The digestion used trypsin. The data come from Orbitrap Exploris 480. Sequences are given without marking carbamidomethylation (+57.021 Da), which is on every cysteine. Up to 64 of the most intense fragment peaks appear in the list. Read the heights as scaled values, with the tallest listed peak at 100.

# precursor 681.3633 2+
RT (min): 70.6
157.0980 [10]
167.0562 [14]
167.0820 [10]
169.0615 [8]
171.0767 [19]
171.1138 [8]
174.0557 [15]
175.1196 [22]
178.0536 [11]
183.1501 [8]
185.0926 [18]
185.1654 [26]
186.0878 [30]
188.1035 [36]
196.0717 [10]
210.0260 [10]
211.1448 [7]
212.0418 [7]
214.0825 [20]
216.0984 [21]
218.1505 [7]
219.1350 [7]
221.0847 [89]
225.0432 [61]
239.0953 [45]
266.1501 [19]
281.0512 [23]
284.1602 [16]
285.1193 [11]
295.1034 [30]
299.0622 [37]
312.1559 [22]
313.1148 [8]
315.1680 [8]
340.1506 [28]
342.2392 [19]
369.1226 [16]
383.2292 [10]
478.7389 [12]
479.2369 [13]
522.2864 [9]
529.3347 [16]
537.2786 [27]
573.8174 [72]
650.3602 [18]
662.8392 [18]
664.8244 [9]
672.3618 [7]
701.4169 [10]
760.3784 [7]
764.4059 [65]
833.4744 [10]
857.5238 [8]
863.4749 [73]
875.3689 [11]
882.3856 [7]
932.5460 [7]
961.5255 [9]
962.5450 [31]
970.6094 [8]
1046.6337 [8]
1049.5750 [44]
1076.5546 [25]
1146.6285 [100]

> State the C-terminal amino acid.
Arginine (R).

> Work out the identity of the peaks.
y1 +R: 175.12
y4 +TNF: 537.28
y5 +I: 650.36
y6 +N: 764.41
y7 +V: 863.47
y8 +V: 962.55
y9 +S: 1049.58
y10 +P: 1146.63
y10^2: 573.82
b2 +NT: 216.10
a2: 188.10
precursor-H2O^2: 672.36
PSV-H2O internal: 266.15
PSV internal: 284.16
PSVV internal: 383.23

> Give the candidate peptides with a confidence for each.
- NTPSVVNITNFR (confidence 99%)

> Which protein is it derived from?
PDZ domain-containing protein (CHLRE_12g498500v5, A0A2K3D3G2), residues 125 to 136.